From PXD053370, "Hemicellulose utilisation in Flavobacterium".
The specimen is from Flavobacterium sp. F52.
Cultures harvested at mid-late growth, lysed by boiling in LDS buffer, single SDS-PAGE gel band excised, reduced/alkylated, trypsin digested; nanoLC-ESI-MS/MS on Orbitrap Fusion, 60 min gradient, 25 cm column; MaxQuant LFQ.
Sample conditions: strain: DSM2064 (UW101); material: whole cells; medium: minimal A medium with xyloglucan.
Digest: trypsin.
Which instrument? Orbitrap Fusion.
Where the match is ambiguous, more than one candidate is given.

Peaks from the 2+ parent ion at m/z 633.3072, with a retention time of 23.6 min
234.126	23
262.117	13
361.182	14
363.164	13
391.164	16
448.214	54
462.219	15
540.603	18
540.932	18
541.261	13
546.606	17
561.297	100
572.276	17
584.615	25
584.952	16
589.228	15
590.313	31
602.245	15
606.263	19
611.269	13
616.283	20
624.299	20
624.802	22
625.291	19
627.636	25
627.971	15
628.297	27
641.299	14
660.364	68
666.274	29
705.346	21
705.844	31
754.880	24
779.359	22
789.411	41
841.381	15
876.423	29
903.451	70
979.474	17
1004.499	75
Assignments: 361.182 [y3+], 448.214 [y4+], 561.297 [y5+], 660.364 [y6+], 789.411 [y7+], 903.451 [y8+], 1004.499 [y9+], 262.117 [b2+], 363.164 [b3+], 589.228 [b5-NH3+], 234.126 [a2+], 624.299 [p-H2O++], 624.802 [p-NH3++]
Call: NFTNEVISGER - 99%
Modifications: none; Calculated mass: 1264.6048 Da; Precursor mass error: -3.9 ppm; Intensity explained: 49%; Bond coverage: 7 of 10; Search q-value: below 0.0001; Order not fixed by the main ion series: N1-F2, G9-R11